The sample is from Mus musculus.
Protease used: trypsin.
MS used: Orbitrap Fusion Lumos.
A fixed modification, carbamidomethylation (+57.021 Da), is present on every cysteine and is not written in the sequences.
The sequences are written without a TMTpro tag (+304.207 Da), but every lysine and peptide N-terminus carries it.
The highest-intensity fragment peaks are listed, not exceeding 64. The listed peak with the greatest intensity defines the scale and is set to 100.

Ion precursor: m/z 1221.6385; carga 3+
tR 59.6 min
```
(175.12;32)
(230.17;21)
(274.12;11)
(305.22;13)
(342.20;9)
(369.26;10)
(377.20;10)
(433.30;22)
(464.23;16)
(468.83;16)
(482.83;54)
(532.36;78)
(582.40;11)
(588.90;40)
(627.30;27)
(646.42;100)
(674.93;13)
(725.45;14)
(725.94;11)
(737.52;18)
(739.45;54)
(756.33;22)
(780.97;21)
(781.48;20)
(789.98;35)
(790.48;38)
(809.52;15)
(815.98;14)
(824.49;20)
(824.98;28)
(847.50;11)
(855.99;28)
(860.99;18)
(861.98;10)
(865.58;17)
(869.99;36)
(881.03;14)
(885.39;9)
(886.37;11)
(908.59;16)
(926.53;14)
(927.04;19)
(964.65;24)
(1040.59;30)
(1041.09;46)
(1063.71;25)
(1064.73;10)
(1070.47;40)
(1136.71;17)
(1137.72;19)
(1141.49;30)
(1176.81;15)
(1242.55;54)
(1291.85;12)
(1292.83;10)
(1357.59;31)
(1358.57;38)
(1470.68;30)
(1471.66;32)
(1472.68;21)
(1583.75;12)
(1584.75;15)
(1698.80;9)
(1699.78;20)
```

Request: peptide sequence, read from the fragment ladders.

In neutral form, the 3+ precursor at m/z 1221.6385 has a mass of 3661.894 Da.

Beginning at water plus a proton (19.018), read the y ions from the C-terminus:
y1 175.12: +156.10 = R
y3 377.20: +202.08 = maybe A + M, or T + T; order not shown
y4 464.23: +87.03 = S
y5 627.30: +163.07 = Y
y6 756.33: +129.03 = E
y7 885.39: +129.06 = E
y9 1070.47: +185.08 = maybe A + N, or G + Q; order not shown
y10 1141.49: +71.02 = A
y11 1242.55: +101.06 = T
y12 1357.59: +115.04 = D
y13 1470.68: +113.09 = L/I
y14 1583.75: +113.07 = L/I
y15 1698.80: +115.05 = D
MH+ minus the last y ion: 1964.10 = a gap of unknown composition

b ions: N-terminus first, starting mass one proton (1.007):
b1 737.52: +736.51 = K(+304.21) with the terminal +304.21
b2 865.58: +128.06 = Q
b3 964.65: +99.07 = V
b4 1063.71: +99.06 = V
b5 1176.81: +113.10 = L/I
b6 1291.85: +115.04 = D

From b 1291.85, y 1698.80 and the neutral mass: 673.26 = a gap of unknown composition

Together the steps give KQVVLD(673.26 Da)DLLDTA(185.08 Da)EEYS(202.08 Da)R, with each open stretch written as its mass. L is written for L/I.

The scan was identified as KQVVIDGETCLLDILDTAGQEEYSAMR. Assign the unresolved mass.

673.26: GETC[+57.0215]LL, 673.311 by calculation
185.08: GQ, 185.080 by calculation
202.08: AM, 202.078 by calculation
Whole peptide: calculated 3661.883 Da, measured 3661.894.

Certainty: 99%
Peak labels: 175.12 = y1 +R; 377.20 = y3 +AM; 464.23 = y4 +S; 627.30 = y5 +Y; 756.33 = y6 +E; 885.39 = y7 +E; 1070.47 = y9 +GQ; 1141.49 = y10 +A; 1242.55 = y11 +T; 1357.59 = y12 +D; 1470.68 = y13 +L; 1583.75 = y14 +I; 1698.80 = y15 +D; 737.52 = b1 +K; 369.26 = b1²⁺; 865.58 = b2 +Q; 433.30 = b2²⁺; 964.65 = b3 +V; 482.83 = b3²⁺; 1063.71 = b4 +V; 532.36 = b4²⁺; 1176.81 = b5 +I; 588.90 = b5²⁺; 1291.85 = b6 +D; 646.42 = b6²⁺; 674.93 = b7²⁺ +G; 739.45 = b8²⁺ +E; 789.98 = b9²⁺ +T; 869.99 = b10²⁺ +C; 926.53 = b11²⁺ +L; 1040.59 = b13²⁺ +LD; 780.97 = b9-H2O²⁺; 860.99 = b10-H2O²⁺; 274.12 = int(CL); 342.20 = int(LLD); 305.22 = whole tag; 790.48 = b9²⁺ M+1; 927.04 = b11²⁺ M+1; 1041.09 = b13²⁺ M+1; 1584.75 = y14 M+1